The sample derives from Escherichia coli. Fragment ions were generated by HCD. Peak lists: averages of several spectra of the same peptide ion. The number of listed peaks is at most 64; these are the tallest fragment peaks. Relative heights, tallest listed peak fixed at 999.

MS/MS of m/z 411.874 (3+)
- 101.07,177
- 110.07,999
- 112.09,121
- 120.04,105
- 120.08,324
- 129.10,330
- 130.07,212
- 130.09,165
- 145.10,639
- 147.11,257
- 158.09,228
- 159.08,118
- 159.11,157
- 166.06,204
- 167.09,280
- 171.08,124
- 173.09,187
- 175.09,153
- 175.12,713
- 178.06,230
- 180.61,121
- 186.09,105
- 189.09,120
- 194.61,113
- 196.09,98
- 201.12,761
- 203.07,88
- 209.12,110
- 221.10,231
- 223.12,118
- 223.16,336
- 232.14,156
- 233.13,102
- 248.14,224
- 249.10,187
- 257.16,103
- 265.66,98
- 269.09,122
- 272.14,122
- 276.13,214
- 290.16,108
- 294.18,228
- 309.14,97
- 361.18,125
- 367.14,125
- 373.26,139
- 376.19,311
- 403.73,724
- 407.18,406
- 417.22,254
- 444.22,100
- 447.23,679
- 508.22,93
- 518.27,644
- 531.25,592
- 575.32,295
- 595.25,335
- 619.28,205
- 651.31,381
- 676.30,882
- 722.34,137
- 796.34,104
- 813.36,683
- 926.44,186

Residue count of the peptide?
Peptide length = 12 residues.

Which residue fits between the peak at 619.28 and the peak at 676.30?
For a gap of 57.02, the match is glycine (G), with residue mass 57.02.

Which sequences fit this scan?
LGHIHGGDASNR, confident, 99%

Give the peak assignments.
110.07 imm. H, 112.09 imm. R-NH3, 158.09 y1-NH3, 175.12 y1, 272.14 y2-NH3, 290.16 b3-H2O, 367.14 int HGGD, 376.19 y3, 407.18 y8++, 447.23 y4, 619.28 y6, 676.30 y7, 796.34 y8-NH3, 813.36 y8, 926.44 y9

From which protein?
Acetylornithine deacetylase (argE, P23908), residues 241 to 252.